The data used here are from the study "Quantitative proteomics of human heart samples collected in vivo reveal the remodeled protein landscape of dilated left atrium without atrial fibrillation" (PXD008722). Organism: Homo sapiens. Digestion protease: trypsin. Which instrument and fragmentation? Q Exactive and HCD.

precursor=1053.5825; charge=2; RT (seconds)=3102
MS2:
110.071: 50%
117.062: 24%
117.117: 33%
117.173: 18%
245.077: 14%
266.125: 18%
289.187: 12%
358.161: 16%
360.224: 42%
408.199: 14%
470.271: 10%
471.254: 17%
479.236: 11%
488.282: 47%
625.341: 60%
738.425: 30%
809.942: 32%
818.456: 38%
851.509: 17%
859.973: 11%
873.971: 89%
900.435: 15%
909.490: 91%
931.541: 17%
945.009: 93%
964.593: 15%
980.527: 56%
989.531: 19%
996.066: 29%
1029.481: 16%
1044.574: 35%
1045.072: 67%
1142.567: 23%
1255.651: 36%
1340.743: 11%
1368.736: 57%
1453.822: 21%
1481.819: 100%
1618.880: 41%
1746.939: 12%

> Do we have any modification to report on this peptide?
No modification to report.

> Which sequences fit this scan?
DELLSARDEILLLHQAAAK
P(correct): 0.99
Not ruled out: nothing close

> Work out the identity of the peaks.
H immonium: 110.07
b(2): 245.08
internal HQ: 266.13
y(3): 289.19
b(3): 358.16
y(4): 360.22
internal HQAA: 408.20
y(5)-NH3: 471.25
y(5): 488.28
y(6): 625.34
y(7): 738.43
b(14)++: 809.94
y(15)++: 818.46
y(8): 851.51
b(15)++: 873.97
b(8): 900.44
b(16)++: 909.49
y(17)++: 931.54
b(17)++: 945.01
y(9): 964.59
b(18)++: 980.53
y(18)++: 996.07
b(9): 1029.48
parent-H2O++: 1044.57
parent-NH3++: 1045.07
b(10): 1142.57
b(11): 1255.65
a(12): 1340.74
b(12): 1368.74
a(13): 1453.82
b(13): 1481.82
b(14): 1618.88
b(15): 1746.94

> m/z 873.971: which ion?
m/z 873.971 is b(15)++: the first 15 residues (DELLSARDEILLLHQ), charge 2+.

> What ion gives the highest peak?
It is b(13) at m/z 1481.819: the first 13 residues (DELLSARDEILLL), charge 1+.

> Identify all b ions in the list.
b2, b3, b8, b9, b10, b11, b12, b13, b14, b15, b16, b17 and b18.